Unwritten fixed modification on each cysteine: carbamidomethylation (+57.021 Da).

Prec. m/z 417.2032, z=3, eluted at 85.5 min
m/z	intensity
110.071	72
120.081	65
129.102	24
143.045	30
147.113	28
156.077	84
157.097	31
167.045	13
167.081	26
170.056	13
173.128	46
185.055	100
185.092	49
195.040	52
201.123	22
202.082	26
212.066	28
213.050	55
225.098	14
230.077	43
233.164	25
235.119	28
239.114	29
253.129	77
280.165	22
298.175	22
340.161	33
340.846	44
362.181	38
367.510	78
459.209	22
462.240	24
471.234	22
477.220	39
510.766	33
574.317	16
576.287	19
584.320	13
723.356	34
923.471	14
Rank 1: DNPSIFVHSPH
ID confidence: confident, 99%
Modifications: none | Calculated monoisotopic mass: 1248.5887 Da | Intensity explained: 73% | Backbone bonds with an ion: 8 of 10 | Taxon: Homo sapiens
Annotation: 156.077 [y_1]; 253.129 [y_2]; 340.161 [y_3]; 477.220 [y_4]; 239.114 [y_4 2+]; 576.287 [y_5]; 723.356 [y_6]; 362.181 [y_6 2+]; 923.471 [y_8]; 462.240 [y_8 2+]; 510.766 [y_9 2+]; 340.846 [y_9 3+]; 230.077 [b_2]; 235.119 [y_2-H2O]; 459.209 [y_4-H2O]; 212.066 [b_2-H2O]; 213.050 [b_2-NH3]; 202.082 [a_2]; 157.097 [internal PS-CO]; 167.081 [internal PS-H2O]; 173.128 [internal SI-CO]; 185.092 [internal PS]; 201.123 [internal SI]; 225.098 [internal HS]; 280.165 [internal PSI-H2O]; 298.175 [internal PSI]; 471.234 [internal FVHS]; 110.071 [immonium H]; 120.081 [immonium F]

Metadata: organism=Homo sapiens. Recorded for this sample: material: colorectal tissue, microdissected cells (FFPE); clinical group: adenoma. The experiment used HCD for fragmentation.